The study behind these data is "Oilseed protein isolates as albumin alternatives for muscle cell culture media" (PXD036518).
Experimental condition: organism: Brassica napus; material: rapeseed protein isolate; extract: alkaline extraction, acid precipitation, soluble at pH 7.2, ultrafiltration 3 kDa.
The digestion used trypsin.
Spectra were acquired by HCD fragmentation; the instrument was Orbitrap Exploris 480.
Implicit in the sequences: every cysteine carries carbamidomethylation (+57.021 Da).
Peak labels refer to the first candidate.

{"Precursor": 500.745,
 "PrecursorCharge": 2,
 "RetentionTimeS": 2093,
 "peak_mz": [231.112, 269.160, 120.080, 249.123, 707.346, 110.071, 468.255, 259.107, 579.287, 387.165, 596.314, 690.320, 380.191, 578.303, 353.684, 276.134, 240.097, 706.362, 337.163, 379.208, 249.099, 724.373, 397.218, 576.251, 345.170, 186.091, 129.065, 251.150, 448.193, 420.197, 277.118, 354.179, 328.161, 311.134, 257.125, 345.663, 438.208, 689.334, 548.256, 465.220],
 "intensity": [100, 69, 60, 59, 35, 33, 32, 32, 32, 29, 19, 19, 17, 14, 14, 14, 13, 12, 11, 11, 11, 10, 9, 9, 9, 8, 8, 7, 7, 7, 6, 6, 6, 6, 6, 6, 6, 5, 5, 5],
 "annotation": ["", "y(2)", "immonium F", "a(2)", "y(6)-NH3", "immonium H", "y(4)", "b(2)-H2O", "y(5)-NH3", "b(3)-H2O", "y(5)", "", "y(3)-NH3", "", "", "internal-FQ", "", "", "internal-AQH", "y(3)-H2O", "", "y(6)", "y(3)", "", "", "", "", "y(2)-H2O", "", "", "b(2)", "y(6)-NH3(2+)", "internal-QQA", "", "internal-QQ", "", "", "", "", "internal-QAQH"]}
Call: EFQQAQHL
Reliability: very strong
Not ruled out: none
Formula: C44H65N13O14 | Intensity explained: 66% | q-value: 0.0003 | Peptide ends: one end was not made by the enzyme